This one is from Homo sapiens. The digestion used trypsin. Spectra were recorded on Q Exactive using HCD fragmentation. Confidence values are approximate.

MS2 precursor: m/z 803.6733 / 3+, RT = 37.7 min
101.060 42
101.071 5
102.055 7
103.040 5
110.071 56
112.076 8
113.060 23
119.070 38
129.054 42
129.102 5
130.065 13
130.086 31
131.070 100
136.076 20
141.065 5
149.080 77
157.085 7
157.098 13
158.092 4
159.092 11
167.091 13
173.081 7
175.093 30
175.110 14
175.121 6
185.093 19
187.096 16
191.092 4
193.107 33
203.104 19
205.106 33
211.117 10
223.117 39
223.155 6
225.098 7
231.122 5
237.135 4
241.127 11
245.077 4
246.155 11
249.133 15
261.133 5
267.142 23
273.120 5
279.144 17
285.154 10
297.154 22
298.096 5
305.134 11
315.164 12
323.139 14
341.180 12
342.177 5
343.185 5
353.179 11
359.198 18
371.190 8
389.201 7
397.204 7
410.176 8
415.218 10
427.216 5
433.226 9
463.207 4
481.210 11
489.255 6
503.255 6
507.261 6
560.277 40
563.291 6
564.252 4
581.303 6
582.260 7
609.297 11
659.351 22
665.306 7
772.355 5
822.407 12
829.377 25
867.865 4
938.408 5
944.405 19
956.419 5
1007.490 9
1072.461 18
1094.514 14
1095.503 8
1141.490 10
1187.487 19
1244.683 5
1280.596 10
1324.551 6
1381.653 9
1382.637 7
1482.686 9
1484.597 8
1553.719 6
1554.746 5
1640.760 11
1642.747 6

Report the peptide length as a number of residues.
It has 20 residues.

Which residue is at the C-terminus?
Arginine (R).

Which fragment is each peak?
175.121 = y1; 359.198 = y3; 609.297 = y5; 772.355 = y6; 829.377 = y7; 944.405 = y8; 1072.461 = y9; 1187.487 = y10; 1324.551 = y11; 1484.597 = y12; 867.865 = y14 2+; 203.104 = b2; 463.207 = b8 2+; 158.092 = y1-NH3; 342.177 = y3-NH3; 185.093 = b2-H2O; 175.110 = a2; 101.071 = immonium Q; 102.055 = immonium E; 110.071 = immonium H; 136.076 = immonium Y

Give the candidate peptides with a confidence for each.
- TTEDEVHIC[Carbamidomethyl]HN[Deamidated]QDGYSYPSR, secure

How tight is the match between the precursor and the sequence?
The calculated value is m/z 803.6731, and the resulting error is +0.2 ppm.

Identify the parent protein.
Low-density lipoprotein receptor (LDLR, P01130), residues 831 to 850.